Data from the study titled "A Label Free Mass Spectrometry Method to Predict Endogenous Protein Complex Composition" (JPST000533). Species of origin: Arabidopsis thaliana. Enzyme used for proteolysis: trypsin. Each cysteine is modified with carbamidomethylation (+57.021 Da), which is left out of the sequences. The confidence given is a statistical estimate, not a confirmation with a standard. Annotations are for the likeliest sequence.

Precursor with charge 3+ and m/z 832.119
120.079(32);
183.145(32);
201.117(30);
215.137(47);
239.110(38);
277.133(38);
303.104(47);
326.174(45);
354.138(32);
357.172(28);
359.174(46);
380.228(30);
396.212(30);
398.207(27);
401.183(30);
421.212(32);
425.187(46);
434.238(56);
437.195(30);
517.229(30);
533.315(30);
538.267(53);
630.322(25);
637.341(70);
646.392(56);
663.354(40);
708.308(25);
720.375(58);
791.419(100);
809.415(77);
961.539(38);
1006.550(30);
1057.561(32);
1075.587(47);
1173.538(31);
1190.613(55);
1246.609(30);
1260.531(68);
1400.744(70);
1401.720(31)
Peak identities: 791.419 = b8-H2O, 809.415 = b8, 1400.744 = y13, 637.341 = b6, 720.375 = b7-H2O, 434.238 = y4, 646.392 = y6, 1190.613 = y11, 538.267 = b5, 1075.587 = y10, 425.187 = b4, 326.174 = int PID, 961.539 = y9, 1057.561 = y10-H2O, 1401.720 = b14-H2O, 533.315 = y5, 396.212 = b8-H2O^2
Candidate: AHTDIVTAIATPIDNSDIIVTASR
Est. probability: 0.90
Competing matches: none
Chemical formula: C107H180N30O38; Precursor neutral mass: 2493.335 Da; Order not fixed by the main ion series: A1-D4, T7-A8, I9-T11, P12-I13, S16-I18, T21-R24